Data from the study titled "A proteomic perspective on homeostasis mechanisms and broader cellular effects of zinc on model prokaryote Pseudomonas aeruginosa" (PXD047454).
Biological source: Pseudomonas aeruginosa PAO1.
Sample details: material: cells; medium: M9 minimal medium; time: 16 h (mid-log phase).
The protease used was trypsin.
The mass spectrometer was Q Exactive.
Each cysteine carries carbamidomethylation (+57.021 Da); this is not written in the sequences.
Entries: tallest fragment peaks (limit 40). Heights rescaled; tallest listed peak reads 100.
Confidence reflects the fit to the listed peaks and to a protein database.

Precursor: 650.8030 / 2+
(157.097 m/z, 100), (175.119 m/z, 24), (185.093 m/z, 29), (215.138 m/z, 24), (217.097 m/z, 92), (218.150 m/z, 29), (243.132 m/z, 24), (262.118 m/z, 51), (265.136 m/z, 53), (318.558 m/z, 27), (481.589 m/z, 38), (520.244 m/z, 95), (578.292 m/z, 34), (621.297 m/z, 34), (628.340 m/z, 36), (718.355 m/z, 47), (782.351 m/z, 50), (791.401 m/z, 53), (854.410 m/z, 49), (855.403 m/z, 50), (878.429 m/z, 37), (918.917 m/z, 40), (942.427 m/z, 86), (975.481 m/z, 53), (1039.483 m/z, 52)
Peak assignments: 175.119 [y1], 621.297 [y5], 855.403 [y7], 942.427 [y8], 1039.483 [y9], 520.244 [y9++], 262.118 [b2], 628.340 [y6-CH4SO], 791.401 [y7-CH4SO], 878.429 [y8-CH4SO], 975.481 [y9-CH4SO]
Interpretation: FNPSYAEM(ox)GLR
Match confidence: high
PTMs: oxidation on M8; Calculated mass: 1299.5918 Da; Error: -0.2 ppm; Explained intensity: 47%; Bonds covered: 5 of 10; From protein: 3-oxoacyl-[acyl-carrier-protein] synthase 1 (fabB, Q02K94); Protein's organism: Pseudomonas aeruginosa; Order not fixed by the main ion series: F1-N2, Y5-A6, E7-L10